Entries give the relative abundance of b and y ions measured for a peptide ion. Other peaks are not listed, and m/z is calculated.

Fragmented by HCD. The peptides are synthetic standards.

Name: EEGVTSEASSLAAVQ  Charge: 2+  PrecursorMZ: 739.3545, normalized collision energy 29
(147.076,100) <y1>
(246.145,37) <y2>
(259.092,2) <b2>
(316.114,3) <b3>
(317.182,5) <y3>
(388.219,3) <y4>
(415.182,4) <b4>
(516.230,3) <b5>
(603.262,2) <b6>
(675.367,2) <y7>
(732.305,2) <b7>
(803.342,5) <b8>
(977.406,4) <b10>
(1090.490,3) <b11>
(1161.527,6) <b12>
(1219.616,3) <y13>
(1232.564,7) <b13>
(1331.633,2) <b14>

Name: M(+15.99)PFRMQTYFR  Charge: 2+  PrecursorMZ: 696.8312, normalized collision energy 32
(175.119,100) <y1>
(485.251,17) <y3>
(586.298,18) <y4>
(623.313,28) <y9++>
(714.357,19) <y5>
(845.397,51) <y6>
(1218.543,18) <b9>

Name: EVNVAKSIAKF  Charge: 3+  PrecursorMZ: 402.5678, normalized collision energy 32
(166.086,24) <y1>
(183.113,100) <y3++>
(229.118,2) <b2>
(294.181,21) <y2>
(343.161,2) <b3>
(347.218,5) <y6++>
(365.218,20) <y3>
(382.737,11) <y7++>
(432.271,4) <y8++>
(478.302,4) <y4>
(489.293,3) <y9++>
(565.334,23) <y5>
(764.466,12) <y7>

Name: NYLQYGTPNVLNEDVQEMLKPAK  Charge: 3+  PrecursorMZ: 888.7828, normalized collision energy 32
(147.113,11) <y1>
(218.150,7) <y2>
(278.114,92) <b2>
(315.203,100) <y3>
(391.198,91) <b3>
(443.298,28) <y4>
(519.256,10) <b4>
(556.382,9) <y5>
(682.320,7) <b5>
(687.422,12) <y6>
(701.356,6) <y12++>
(739.341,2) <b6>
(757.898,5) <y13++>
(807.432,4) <y14++>
(816.465,11) <y7>
(840.389,5) <b7>
(864.453,5) <y15++>
(912.980,90) <y16++>
(944.523,14) <y8>
(963.504,9) <y17++>
(992.014,18) <y18++>
(1043.592,12) <y9>
(1073.546,17) <y19++>
(1137.575,2) <y20++>
(1158.619,17) <y10>
(1194.117,3) <y21++>
(1287.661,14) <y11>
(1401.704,37) <y12>
(1514.788,33) <y13>
(1613.857,6) <y14>
(1727.900,2) <y15>
(1824.952,13) <y16>

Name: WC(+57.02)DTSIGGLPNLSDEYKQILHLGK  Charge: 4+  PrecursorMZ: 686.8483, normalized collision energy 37
(147.113,27) <y1>
(204.134,41) <y2>
(317.218,67) <y3>
(347.117,27) <b2>
(454.277,60) <y4>
(462.144,15) <b3>
(550.335,14) <y9++>
(563.192,6) <b4>
(567.361,31) <y5>
(585.653,24) <y15+++>
(614.856,6) <y10++>
(650.224,31) <b5>
(672.370,8) <y11++>
(680.445,23) <y6>
(715.886,27) <y12++>
(772.428,39) <y13++>
(808.504,23) <y7>
(829.449,38) <y14++>
(877.351,17) <b8>
(877.975,100) <y15++>
(936.599,18) <y8>
(1099.662,14) <y9>
(1343.732,15) <y11>
(1430.764,18) <y12>

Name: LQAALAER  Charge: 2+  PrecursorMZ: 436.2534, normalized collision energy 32
(175.119,14) <y1>
(242.150,23) <b2>
(244.645,1) <y4++>
(280.164,1) <y5++>
(304.162,3) <y2>
(313.187,5) <b3>
(375.199,12) <y3>
(384.224,1) <b4>
(488.283,11) <y4>
(559.320,22) <y5>
(630.357,100) <y6>
(758.416,10) <y7>

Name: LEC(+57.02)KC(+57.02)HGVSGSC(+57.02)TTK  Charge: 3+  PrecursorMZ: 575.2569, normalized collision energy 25
(147.113,6) <y1>
(243.134,24) <b2>
(248.160,2) <y2>
(403.165,6) <b3>
(414.678,14) <b6++>
(443.189,12) <b7++>
(492.723,26) <b8++>
(517.240,4) <y10++>
(536.239,6) <b9++>
(564.750,2) <b10++>
(597.255,9) <y11++>
(653.292,9) <y6>
(661.303,9) <y12++>
(738.805,4) <b13++>
(740.324,41) <y7>
(741.318,100) <y13++>
(789.329,6) <b14++>
(805.840,25) <y14++>
(828.349,5) <b6>
(839.393,6) <y8>
(896.414,16) <y9>

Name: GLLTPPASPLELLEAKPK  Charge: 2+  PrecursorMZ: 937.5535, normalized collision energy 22
(171.113,1) <b2>
(244.166,2) <y2>
(284.197,6) <b3>
(385.245,16) <b4>
(443.298,1) <y4>
(482.297,1) <b5>
(572.340,1) <y5>
(579.350,1) <b6>
(650.387,1) <b7>
(685.424,1) <y6>
(696.909,1) <y13++>
(737.419,2) <b8>
(745.435,100) <y14++>
(795.959,15) <y15++>
(798.508,1) <y7>
(852.501,3) <y16++>
(927.551,1) <y8>
(947.556,1) <b10>
(1076.599,1) <b11>
(1137.688,2) <y10>
(1189.683,1) <b12>
(1224.720,1) <y11>
(1295.757,1) <y12>
(1302.767,1) <b13>
(1392.810,3) <y13>
(1431.809,1) <b14>
(1489.862,20) <y14>
(1502.846,1) <b15>
(1590.910,1) <y15>
(1630.941,1) <b16>

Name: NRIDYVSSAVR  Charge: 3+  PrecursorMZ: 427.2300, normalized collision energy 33
(175.119,21) <y1>
(216.632,1) <y4++>
(250.135,1) <b4++>
(260.148,1) <y5++>
(271.151,7) <b2>
(274.187,7) <y2>
(331.666,1) <b5++>
(345.224,16) <y3>
(384.235,3) <b3>
(424.717,1) <b7++>
(432.257,25) <y4>
(499.262,97) <b4>
(519.289,100) <y5>
(583.320,1) <y10++>
(618.357,5) <y6>
(662.326,67) <b5>
(761.394,6) <b6>
(781.420,1) <y7>
(848.426,1) <b7>

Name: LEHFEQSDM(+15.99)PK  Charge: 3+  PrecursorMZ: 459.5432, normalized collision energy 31
(147.113,22) <y1>
(243.134,5) <b2>
(244.166,83) <y2>
(253.618,2) <y4++>
(264.134,4) <b4++>
(297.134,6) <y5++>
(328.656,19) <b5++>
(361.163,5) <y6++>
(380.193,59) <b3>
(391.201,31) <y3>
(392.685,7) <b6++>
(506.228,40) <y4>
(527.261,24) <b4>
(567.748,15) <y9++>
(593.260,100) <y5>
(615.758,6) <b10++>
(632.269,16) <y10++>
(656.304,40) <b5>
(721.319,16) <y6>
(784.362,8) <b6>
(850.361,7) <y7>
(997.430,9) <y8>

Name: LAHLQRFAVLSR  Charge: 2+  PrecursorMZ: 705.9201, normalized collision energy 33
(175.119,100) <y1>
(262.151,8) <y2>
(322.187,82) <b3>
(435.271,10) <b4>
(469.272,29) <b8++>
(518.806,34) <b9++>
(545.330,14) <y9++>
(545.341,14) <y5>
(575.348,24) <b10++>
(613.859,11) <y10++>
(692.409,24) <y6>
(937.537,9) <b8>
(1036.605,33) <b9>
(1149.689,13) <b10>
(1236.721,11) <b11>

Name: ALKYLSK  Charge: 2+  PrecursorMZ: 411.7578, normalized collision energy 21
(147.113,13) <y1>
(185.128,29) <b2>
(234.145,12) <y2>
(313.223,3) <b3>
(319.697,34) <y5++>
(347.229,7) <y3>
(376.239,28) <y6++>
(476.287,5) <b4>
(510.292,41) <y4>
(589.371,10) <b5>
(638.387,100) <y5>
(676.403,11) <b6>
(751.471,9) <y6>

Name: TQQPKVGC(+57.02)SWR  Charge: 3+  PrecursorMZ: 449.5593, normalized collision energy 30
(175.119,15) <y1>
(230.114,46) <b2>
(292.164,2) <b5++>
(304.634,2) <y4++>
(358.172,6) <b3>
(361.198,6) <y2>
(446.727,28) <y7++>
(448.230,16) <y3>
(495.253,100) <y8++>
(559.282,3) <y9++>
(608.261,12) <y4>
(623.311,2) <y10++>
(665.282,85) <y5>
(764.351,68) <y6>
(892.446,27) <y7>
(989.499,10) <y8>

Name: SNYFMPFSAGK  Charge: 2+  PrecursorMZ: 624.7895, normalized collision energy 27
(147.113,1) <y1>
(202.082,76) <b2>
(204.134,5) <y2>
(275.171,5) <y3>
(303.666,1) <y6++>
(362.203,9) <y4>
(365.146,38) <b3>
(369.186,2) <y7++>
(442.720,1) <y8++>
(509.272,4) <y5>
(512.214,9) <b4>
(524.252,3) <y9++>
(606.325,100) <y6>
(643.254,3) <b5>
(737.365,65) <y7>
(884.433,59) <y8>
(1047.497,35) <y9>